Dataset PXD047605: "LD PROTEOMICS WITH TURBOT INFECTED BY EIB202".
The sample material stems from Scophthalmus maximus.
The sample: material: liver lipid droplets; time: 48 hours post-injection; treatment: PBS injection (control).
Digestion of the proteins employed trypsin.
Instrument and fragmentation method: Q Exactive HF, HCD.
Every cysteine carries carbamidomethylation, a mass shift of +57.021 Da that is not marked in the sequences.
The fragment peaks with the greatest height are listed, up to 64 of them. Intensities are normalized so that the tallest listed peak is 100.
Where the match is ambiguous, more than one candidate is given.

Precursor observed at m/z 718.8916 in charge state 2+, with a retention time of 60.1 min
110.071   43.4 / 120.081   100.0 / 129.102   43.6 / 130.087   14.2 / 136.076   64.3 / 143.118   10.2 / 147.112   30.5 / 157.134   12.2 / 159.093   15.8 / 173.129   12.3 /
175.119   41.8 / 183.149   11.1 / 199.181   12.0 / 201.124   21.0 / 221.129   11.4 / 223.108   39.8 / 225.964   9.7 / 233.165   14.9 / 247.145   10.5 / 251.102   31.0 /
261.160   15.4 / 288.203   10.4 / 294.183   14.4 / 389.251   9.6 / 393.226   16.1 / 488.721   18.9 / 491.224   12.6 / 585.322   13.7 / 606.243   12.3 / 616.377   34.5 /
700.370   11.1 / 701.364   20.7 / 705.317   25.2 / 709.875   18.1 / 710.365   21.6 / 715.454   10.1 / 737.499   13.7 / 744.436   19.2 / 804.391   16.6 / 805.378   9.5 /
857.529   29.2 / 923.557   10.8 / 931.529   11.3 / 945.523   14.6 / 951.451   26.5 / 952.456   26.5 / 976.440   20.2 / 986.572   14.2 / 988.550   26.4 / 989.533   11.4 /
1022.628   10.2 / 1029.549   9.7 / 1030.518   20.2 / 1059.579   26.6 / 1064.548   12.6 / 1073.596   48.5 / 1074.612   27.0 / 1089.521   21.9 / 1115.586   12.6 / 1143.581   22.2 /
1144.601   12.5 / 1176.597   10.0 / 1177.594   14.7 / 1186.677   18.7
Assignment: SYLSELQNITLR
How sure: 0.99
Modifications: none
Molecular formula: C63H105N17O21
Theoretical neutral mass: 1435.7671 Da
Share of listed intensity explained: 25%
Neutral mass: 1435.769 Da
Fragment ions:
136.076 Y immonium
175.119 y1
223.108 a2
251.102 b2
288.203 y2
389.251 y3
616.377 y5
744.436 y6
1030.518 b9-H2O
1073.596 y9
1186.677 y10